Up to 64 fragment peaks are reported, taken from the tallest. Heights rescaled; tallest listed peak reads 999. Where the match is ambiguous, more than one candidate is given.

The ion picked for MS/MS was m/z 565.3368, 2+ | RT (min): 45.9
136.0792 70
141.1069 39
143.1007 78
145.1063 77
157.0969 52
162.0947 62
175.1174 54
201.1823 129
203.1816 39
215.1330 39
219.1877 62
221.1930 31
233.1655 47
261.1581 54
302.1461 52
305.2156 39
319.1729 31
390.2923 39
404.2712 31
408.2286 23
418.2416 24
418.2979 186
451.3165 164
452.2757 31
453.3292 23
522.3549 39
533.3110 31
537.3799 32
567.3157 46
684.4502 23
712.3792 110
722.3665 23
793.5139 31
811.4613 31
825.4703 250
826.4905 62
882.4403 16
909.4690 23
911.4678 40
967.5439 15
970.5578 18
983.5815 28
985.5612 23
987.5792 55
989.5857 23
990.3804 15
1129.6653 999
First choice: [iTRAQ8plex]-LFFVGSR (probable, 90%)
Mods: an iTRAQ 8-plex tag on the N-terminus
Calculated mass: 1128.6598 Da
Precursor mass error: -0.7 ppm
Explained intensity: 44%
Stretches of unproven order: G5-S6
Peak labels:
136.0792 70 ?
141.1069 39 ?
143.1007 78 ?
145.1063 77 ?
157.0969 52 ?
162.0947 62 ?
175.1174 54 y(1)
201.1823 129 ?
203.1816 39 ?
215.1330 39 ?
219.1877 62 ?
221.1930 31 ?
233.1655 47 ?
261.1581 54 ?
302.1461 52 y(3)-NH3
305.2156 39 intact tag
319.1729 31 y(3)
390.2923 39 ?
404.2712 31 ?
408.2286 23 ?
418.2416 24 y(4)
418.2979 186 b(1)
451.3165 164 ?
452.2757 31 ?
453.3292 23 ?
522.3549 39 ?
533.3110 31 ?
537.3799 32 ?
567.3157 46 ?
684.4502 23 ?
712.3792 110 y(6)
722.3665 23 ?
793.5139 31 ?
811.4613 31 ?
825.4703 250 ?
826.4905 62 ?
882.4403 16 ?
909.4690 23 ?
911.4678 40 ?
967.5439 15 ?
970.5578 18 ?
983.5815 28 ?
985.5612 23 ?
987.5792 55 ?
989.5857 23 ?
990.3804 15 ?
1129.6653 999 p

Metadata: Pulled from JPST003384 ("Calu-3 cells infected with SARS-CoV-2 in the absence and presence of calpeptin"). The sample was obtained from Homo sapiens. Conditions of this sample: strain: Calu-3; material: cells. Peptides were generated by digestion with trypsin. The measurements were made on TripleTOF 5600.